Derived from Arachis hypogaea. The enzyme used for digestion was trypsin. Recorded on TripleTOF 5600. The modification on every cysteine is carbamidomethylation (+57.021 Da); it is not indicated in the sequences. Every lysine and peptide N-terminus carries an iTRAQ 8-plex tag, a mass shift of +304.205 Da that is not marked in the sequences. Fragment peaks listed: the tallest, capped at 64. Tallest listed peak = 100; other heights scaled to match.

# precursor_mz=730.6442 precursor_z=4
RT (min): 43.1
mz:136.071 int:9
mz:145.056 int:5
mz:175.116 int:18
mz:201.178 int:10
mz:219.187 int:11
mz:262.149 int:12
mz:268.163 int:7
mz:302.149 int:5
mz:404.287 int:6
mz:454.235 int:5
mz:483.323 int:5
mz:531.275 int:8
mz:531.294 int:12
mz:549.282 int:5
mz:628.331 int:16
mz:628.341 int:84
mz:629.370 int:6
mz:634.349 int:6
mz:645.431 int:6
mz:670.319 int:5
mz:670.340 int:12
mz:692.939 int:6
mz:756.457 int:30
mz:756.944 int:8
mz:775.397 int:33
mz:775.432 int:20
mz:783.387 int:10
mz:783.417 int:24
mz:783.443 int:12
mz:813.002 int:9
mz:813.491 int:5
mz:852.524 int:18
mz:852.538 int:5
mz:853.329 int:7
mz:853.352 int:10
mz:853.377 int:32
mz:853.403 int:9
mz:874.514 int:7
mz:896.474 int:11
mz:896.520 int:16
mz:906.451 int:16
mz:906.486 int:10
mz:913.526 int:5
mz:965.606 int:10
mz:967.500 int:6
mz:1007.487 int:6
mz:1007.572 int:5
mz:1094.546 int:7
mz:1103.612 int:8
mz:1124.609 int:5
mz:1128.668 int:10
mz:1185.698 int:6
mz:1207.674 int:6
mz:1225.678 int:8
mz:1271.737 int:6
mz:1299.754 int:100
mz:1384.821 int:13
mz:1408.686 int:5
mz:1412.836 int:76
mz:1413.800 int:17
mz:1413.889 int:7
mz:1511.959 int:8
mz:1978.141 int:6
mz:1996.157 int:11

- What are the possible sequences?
  - KDLYGNIVLSGGSTMFPGIADR (prob. 99%)

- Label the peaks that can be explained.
  175.116 [y1], 531.294 [y5], 628.341 [y6], 775.397 [y7], 906.451 [y8], 1007.487 [y9], 1094.546 [y10], 1408.686 [y14], 896.474 [y18^2], 852.538 [b2], 965.606 [b3], 483.323 [b3^2], 1128.668 [b4], 1185.698 [b5], 1299.754 [b6], 1412.836 [b7], 756.457 [b8^2], 813.002 [b9^2], 913.526 [b12^2], 1007.572 [b14^2], 1996.157 [b14-18], 302.149 [internal-FPG]

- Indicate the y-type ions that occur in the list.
  y1, y5, y6, y7, y8, y9, y10, y14 and y18.

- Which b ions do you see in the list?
  b2, b3, b4, b5, b6, b7, b8, b9, b12 and b14.